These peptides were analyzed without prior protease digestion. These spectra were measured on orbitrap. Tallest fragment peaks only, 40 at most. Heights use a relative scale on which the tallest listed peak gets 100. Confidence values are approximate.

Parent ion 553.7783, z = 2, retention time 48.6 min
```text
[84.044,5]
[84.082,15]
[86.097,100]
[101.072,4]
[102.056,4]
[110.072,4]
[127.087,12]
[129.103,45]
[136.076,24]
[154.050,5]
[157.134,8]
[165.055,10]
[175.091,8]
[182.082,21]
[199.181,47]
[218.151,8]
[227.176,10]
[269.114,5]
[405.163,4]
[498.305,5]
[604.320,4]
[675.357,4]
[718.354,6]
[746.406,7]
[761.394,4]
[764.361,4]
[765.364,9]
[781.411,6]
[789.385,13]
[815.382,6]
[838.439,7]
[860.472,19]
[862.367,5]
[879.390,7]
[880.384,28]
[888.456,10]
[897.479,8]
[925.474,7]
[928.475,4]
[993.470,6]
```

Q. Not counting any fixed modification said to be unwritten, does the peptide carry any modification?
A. No reportable modification.

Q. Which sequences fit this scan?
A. LLDRPGEGSY, near certain, 99%

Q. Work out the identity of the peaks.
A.
- 86.097: imm. L/I
- 199.181: a2
- 880.384: y8
- 136.076: imm. Y
- 182.082: y1
- 227.176: b2
- 765.364: y7
- 897.479: a9
- 925.474: b9
- 838.439: b8
- 993.470: y9
- 498.305: b4
- 862.367: y8-H2O
- 269.114: y2
- 84.044: imm. E-H2O
- 102.056: imm. E

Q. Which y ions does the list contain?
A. y1, y2, y7, y8 and y9.

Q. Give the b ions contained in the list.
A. b2, b4, b8 and b9.

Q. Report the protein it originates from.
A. Periphilin-1 (PPHLN1, Q8NEY8), residues 40 to 49.